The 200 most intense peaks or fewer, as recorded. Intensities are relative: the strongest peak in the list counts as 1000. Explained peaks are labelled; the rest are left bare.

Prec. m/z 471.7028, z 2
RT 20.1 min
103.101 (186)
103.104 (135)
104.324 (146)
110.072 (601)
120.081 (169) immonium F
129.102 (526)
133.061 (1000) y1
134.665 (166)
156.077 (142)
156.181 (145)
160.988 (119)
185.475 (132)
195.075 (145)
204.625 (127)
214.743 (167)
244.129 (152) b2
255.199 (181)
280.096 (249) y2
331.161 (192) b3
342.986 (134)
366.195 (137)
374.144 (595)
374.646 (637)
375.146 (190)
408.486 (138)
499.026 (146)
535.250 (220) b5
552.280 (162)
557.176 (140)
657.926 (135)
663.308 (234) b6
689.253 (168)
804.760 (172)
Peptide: KDSGFQM[+15.9949]N
Est. probability: 0.99
Mods: oxidation on M7; Chemical formula: C38H59N11O15S; Theoretical neutral mass: 941.3913 Da; Mass error: -0.2 ppm; Cleavages seen: 5 of 7; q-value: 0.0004; Order not fixed by the main ion series: K1-D2, G4-F5

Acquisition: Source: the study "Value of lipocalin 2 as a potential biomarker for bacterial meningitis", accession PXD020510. Sample origin: Homo sapiens. Conditions of this sample: material: cerebrospinal fluid. Digestion: trypsin. The peptides were measured on Q Exactive HF.